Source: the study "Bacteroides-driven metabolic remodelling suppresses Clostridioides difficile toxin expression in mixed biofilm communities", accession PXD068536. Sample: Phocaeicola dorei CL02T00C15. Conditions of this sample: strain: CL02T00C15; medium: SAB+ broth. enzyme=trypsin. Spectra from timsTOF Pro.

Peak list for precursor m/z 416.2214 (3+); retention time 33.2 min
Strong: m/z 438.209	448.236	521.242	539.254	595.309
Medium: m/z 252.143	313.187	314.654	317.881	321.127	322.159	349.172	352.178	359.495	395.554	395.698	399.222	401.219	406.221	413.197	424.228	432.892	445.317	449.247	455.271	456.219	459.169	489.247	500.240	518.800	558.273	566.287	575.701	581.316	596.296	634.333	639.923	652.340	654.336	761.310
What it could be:
- SNHVTLFVDSK (confident)
Modified residues: none
Chemical formula: C55H87N15O18
Monoisotopic mass: 1245.6354 Da
Error: +5.6 ppm
Bond coverage: 5 of 10
Protein match: Large ribosomal subunit protein uL22 (rplV, A0A076IZ53)
Residues: 119-129
Peaks accounted for:
321.127,b3-H2O
349.172,y3
438.209,b4
448.236,y4
521.242,b5-H2O
539.254,b5
595.309,y5
634.333,b6-H2O
652.340,b6